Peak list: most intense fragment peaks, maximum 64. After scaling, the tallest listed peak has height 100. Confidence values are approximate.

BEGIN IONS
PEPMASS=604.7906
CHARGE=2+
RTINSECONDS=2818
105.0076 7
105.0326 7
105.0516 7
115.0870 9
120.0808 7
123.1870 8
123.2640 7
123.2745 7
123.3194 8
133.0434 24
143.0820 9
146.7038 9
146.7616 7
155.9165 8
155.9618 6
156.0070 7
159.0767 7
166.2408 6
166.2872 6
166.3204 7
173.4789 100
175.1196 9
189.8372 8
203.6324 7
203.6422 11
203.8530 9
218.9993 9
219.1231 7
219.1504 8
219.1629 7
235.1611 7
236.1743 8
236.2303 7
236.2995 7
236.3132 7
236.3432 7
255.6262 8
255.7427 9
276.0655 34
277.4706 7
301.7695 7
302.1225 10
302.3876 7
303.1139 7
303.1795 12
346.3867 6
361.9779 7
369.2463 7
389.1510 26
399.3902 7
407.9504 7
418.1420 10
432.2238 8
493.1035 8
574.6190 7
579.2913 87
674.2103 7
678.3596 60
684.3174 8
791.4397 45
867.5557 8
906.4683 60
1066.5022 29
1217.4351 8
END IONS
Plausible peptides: {"AAC[+57.0215]DLVFEGAR": 0.99}
Mods: carbamidomethylation on C3
Molecular formula: C51H81N15O17S
Calculated mass: 1207.5656 Da
Bond coverage: 8 of 10
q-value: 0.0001
Taxon: Nitratidesulfovibrio vulgaris
Observed mass: 1207.567 Da
Residues the ladder does not order: G9-A10
Fragment annotation: 175.1196 is y1; 303.1795 is y3; 432.2238 is y4; 579.2913 is y5; 678.3596 is y6; 791.4397 is y7; 906.4683 is y8; 1066.5022 is y9; 143.0820 is b2; 303.1139 is b3; 418.1420 is b4; 115.0870 is a2; 389.1510 is internal-C[+57.0215]DL; 120.0808 is imm(F); 133.0434 is imm(C(cam))

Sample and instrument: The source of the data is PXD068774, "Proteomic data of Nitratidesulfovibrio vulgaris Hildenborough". Source species: Nitratidesulfovibrio vulgaris str. Hildenborough. The study examines how the sulfonamide antibiotic sulfamethoxazole (SMX) affects the physiology and proteome of the sulfate-reducing bacterium Nitratidesulfovibrio vulgaris Hildenborough, which transforms SMX anaerobically. Triplicate cultures grown on hydrogen plus acetate with sulfate, with or without 100 µM SMX, and SMX cultures grown with lactate and sulfate were harvested in stationary phase for label-free shotgun proteomics. Experimental condition: strain: Hildenborough DSM 644; material: whole cell pellet; treatment: no sulfamethoxazole; dose: 0 µM; medium: hydrogen, acetate, sulfate; time: day 31, late stationary phase; extract: tryptic digest of crude extract. Digestion was done with trypsin. The mass spectrometer used was Orbitrap Fusion, with HCD as the fragmentation method.